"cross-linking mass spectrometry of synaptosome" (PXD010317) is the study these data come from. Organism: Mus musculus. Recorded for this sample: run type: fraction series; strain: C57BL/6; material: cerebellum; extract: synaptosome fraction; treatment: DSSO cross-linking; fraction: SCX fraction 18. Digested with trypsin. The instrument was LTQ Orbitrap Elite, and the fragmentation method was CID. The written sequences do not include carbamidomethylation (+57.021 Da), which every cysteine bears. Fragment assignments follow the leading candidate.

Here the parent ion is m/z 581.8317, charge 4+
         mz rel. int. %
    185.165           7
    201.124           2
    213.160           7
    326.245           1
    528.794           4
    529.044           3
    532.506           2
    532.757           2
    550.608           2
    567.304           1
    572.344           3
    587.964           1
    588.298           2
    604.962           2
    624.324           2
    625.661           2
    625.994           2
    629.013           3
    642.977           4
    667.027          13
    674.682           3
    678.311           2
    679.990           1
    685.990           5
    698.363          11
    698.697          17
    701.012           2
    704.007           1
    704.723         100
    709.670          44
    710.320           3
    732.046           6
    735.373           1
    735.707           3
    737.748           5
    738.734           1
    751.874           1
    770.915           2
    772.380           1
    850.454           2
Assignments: 185.165 a2, 213.160 b2, 326.245 b3, 528.794 y18^4, 529.044 y18^4 isotope, 567.304 y14^3, 572.344 y5, 624.324 y10^2, 629.013 y16^3, 667.027 y17^3, 704.723 y18^3, 737.748 y19^3, 850.454 y14^2
Ranking: {"LVINGKPIT(+27.99)IFQERDPTNIK": "outside chance"}